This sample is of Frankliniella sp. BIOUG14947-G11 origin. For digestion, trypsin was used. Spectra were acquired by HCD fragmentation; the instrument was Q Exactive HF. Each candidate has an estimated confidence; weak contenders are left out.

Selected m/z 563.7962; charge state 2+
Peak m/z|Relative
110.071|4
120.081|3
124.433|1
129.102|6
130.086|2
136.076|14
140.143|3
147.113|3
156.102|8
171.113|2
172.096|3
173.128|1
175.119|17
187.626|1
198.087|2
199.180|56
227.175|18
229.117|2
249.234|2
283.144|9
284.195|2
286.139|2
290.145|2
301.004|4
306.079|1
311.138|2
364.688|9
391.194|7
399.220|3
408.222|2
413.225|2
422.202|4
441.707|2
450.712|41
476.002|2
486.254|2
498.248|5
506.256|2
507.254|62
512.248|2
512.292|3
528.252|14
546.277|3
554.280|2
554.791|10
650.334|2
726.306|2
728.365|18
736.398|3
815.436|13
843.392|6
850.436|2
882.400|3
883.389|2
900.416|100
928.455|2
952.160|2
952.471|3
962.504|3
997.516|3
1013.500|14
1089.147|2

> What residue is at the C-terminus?
Arginine (R)

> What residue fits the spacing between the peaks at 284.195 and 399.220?
They sit 115.025 apart, and that matches aspartate (D) (residue mass 115.027).

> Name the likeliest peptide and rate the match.
ILGDK[Lactyl]HTDR
Confidence: strong, 90%

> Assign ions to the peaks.
110.071: imm(H)
171.113: int. LG
175.119: y(1)
199.180: a(2)
227.175: b(2)
284.195: b(3)
286.139: int. LGD
290.145: y(2)
364.688: y(5)^2
391.194: y(3)
399.220: b(4)
422.202: y(6)^2
441.707: y(7)-H2O^2
450.712: y(7)^2
486.254: int. LGDK[Lactyl]
498.248: y(8)-H2O^2
507.254: y(8)^2
528.252: y(4)
554.791: precursor-H2O^2
728.365: y(5)
736.398: b(6)
843.392: y(6)
882.400: y(7)-H2O
883.389: y(7)-NH3
900.416: y(7)
952.471: b(8)
1013.500: y(8)

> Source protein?
Dihydrolipoyl dehydrogenase (LOC113213499, A0A9C6WWR8, Frankliniella occidentalis), residues 440 to 448; it is shared, with other genes numbering 1.

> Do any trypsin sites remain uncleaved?
Missed sites: 0.

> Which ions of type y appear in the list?
y1, y2, y3, y4, y5, y6, y7 and y8.

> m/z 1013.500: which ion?
Assignment for m/z 1013.500: y(8), i.e. the last 8 residues (LGDKHTDR), charge 1+.